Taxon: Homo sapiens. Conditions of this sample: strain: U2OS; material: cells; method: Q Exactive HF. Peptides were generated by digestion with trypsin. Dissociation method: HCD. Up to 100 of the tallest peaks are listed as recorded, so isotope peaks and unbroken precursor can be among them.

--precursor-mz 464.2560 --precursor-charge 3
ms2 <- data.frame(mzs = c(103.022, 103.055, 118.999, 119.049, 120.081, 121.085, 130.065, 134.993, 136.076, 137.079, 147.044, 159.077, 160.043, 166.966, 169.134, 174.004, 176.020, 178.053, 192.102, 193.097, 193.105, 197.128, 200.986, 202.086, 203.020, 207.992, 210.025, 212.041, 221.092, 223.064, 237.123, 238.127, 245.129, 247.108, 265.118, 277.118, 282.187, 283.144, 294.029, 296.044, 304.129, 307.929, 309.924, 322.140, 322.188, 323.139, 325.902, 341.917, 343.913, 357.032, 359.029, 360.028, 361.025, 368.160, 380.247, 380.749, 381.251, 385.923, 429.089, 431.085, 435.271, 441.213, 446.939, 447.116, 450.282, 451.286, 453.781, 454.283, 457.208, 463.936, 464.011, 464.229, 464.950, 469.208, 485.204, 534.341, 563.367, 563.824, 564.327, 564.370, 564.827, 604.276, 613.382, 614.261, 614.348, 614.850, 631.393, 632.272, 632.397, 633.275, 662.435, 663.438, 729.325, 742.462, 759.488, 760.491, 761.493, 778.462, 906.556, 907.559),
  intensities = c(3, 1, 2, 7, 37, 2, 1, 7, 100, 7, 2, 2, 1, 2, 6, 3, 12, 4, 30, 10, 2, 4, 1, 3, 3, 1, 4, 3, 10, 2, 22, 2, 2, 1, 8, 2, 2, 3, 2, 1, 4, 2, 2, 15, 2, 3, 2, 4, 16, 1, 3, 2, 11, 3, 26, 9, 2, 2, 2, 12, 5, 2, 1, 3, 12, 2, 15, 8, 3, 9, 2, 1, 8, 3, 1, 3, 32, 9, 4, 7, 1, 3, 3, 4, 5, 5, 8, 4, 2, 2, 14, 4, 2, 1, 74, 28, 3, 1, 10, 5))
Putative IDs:
#1 YTGYFPVIFRK [confident]
Mods: none; Theoretical neutral mass: 1389.7445 Da; Precursor error: +1.2 ppm; Explained intensity: 71%; Precursor neutral mass: 1389.746 Da; Stretches of unproven order: F9-K11
Fragment assignments:
| m/z | ion |
|---|---|
| 120.081 | immonium F |
| 121.085 | immonium F isotope |
| 136.076 | immonium Y |
| 137.079 | immonium Y isotope |
| 159.077 | int(TG) |
| 169.134 | int(PV-CO) |
| 193.097 | int(GY-CO) |
| 197.128 | int(PV) |
| 221.092 | int(GY) |
| 237.123 | a2 |
| 238.127 | a2 isotope |
| 245.129 | int(FP) |
| 247.108 | b2-H2O |
| 265.118 | b2 |
| 282.187 | y4++ |
| 304.129 | b3-H2O |
| 322.140 | b3 |
| 368.160 | int(GYF) |
| 380.247 | y6++ |
| 380.749 | y6++ isotope |
| 381.251 | y6++ 2nd isotope |
| 450.282 | y3 |
| 451.286 | y3 isotope |
| 453.781 | y7++ |
| 454.283 | y7++ isotope |
| 457.208 | a4 |
| 469.208 | int(TGYF) |
| 485.204 | b4 |
| 563.367 | y4 |
| 563.824 | y9++ |
| 564.327 | y9++ isotope |
| 564.370 | y4 isotope |
| 564.827 | y9++ 2nd isotope |
| 604.276 | a5 |
| 613.382 | int(PVIFR) |
| 614.261 | b5-H2O |
| 614.348 | y10++ |
| 614.850 | y10++ isotope |
| 632.272 | b5 |
| 633.275 | b5 isotope |
| 662.435 | y5 |
| 663.438 | y5 isotope |
| 729.325 | b6 |
| 742.462 | y6-NH3 |
| 759.488 | y6 |
| 760.491 | y6 isotope |
| 761.493 | y6 2nd isotope |
| 906.556 | y7 |
| 907.559 | y7 isotope |